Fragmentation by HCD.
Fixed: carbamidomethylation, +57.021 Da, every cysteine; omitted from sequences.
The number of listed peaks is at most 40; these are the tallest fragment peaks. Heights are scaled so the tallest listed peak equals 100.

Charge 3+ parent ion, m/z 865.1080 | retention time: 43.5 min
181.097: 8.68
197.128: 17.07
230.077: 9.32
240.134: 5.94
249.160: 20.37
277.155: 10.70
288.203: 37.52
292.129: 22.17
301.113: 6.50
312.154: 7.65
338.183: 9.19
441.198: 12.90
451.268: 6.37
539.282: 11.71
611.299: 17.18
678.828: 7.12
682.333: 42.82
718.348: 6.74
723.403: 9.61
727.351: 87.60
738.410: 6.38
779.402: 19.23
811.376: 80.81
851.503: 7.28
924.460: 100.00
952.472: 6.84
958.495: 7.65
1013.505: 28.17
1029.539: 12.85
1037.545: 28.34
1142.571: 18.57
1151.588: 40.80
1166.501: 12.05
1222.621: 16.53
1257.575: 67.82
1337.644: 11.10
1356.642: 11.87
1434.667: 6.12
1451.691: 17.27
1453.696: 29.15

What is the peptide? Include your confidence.
YQKPGVGLDAINDANLLEACIYR
Posterior probability: 0.99

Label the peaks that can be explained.
  230.077 int ND
  249.160 int IY-CO
  277.155 int IY
  292.129 b2
  301.113 int NDA
  338.183 y2
  451.268 y3
  539.282 int PGVGLD
  611.299 y4
  682.333 y5
  811.376 y6
  924.460 y7
  952.472 y17-NH3++
  958.495 b9
  1029.539 b10
  1037.545 y8
  1151.588 y9
  1222.621 y10
  1337.644 y11
  1434.667 y12-NH3
  1451.691 y12

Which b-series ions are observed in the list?
b2, b9 and b10.